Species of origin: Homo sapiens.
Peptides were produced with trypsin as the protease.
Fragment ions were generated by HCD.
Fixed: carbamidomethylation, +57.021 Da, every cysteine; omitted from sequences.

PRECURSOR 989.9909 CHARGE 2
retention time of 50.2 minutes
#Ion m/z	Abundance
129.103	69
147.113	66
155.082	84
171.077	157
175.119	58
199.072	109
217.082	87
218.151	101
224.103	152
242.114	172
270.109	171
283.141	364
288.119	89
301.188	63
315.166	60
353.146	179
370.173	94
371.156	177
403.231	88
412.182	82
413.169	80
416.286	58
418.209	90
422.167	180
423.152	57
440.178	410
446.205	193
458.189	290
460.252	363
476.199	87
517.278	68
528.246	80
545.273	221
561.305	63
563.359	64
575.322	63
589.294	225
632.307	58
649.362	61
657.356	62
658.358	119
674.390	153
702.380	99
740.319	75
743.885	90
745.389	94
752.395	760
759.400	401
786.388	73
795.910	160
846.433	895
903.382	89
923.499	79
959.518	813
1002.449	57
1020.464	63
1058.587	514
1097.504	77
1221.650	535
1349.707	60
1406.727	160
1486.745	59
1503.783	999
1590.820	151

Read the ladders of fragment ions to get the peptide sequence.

The precursor ion at m/z 989.9909 carries charge 2+, so its neutral mass is 1977.967 Da.

y series | from C-terminus | start H2O + H+ (19.018):
y1 147.113: +128.095 = K
y2 218.151: +71.038 = A
y4 403.231: +185.080 = perhaps A + N, or G + Q (order unknown)
y5 460.252: +57.021 = G
y6 589.294: +129.042 = a gap consistent with E
y7 702.380: +113.086 = L/I
y8 759.400: +57.020 = G
y9 846.433: +87.033 = S
y10 959.518: +113.085 = L/I
y11 1058.587: +99.069 = V
y12 1221.650: +163.063 = Y
y13 1349.707: +128.057 = Q
y14 1406.727: +57.020 = G
y15 1503.783: +97.056 = P
y16 1590.820: +87.037 = S
Gap between the last y ion and the whole peptide (MH+): 388.15 = a gap, not read here

Series: b; read from: N-terminus; start: a proton (1.007):
b2 217.082: +216.075 = perhaps D + T, or E + S (order unknown)
b3 288.119: +71.037 = A
b5 476.199: +188.080 = perhaps G + M, or S + T (order unknown)
b(n) 1020.464: +544.265 = a gap, not read here

b 288.119 plus y 1590.820 differs from the neutral mass plus two protons by 101.04 = T

The steps fix <216.075>ATSPGQYVLSGL<129.042>G<185.080>AK, where a mass stands for residues that they leave open. I and L are not distinguished.

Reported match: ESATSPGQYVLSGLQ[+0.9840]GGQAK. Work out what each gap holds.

216.075: ES, 216.075 by calculation
129.042: Q[+0.9840], 129.043 by calculation
185.080: GQ, 185.080 by calculation
The peptide's calculated mass is 1977.964 Da.

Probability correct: 99%
Identified fragments: 147.113: y1, 218.151: y2, 403.231: y4, 460.252: y5, 589.294: y6, 702.380: y7, 759.400: y8, 846.433: y9, 959.518: y10, 1058.587: y11, 1221.650: y12, 1349.707: y13, 1406.727: y14, 1503.783: y15, 752.395: y15^2, 1590.820: y16, 795.910: y16^2, 217.082: b2, 288.119: b3, 476.199: b5, 1020.464: b10, 129.103: y1-H2O, 1486.745: y15-NH3, 743.885: y15-NH3^2, 199.072: b2-H2O, 270.109: b3-H2O, 371.156: b4-H2O, 458.189: b5-H2O, 740.319: b8-H2O, 903.382: b9-H2O, 1002.449: b10-H2O, 155.082: PG internal, 224.103: SPG-H2O internal, 242.114: SPG internal, 283.141: PGQ internal, 370.173: SPGQ internal, 446.205: PGQY internal, 545.273: PGQYV internal, 658.358: PGQYVL internal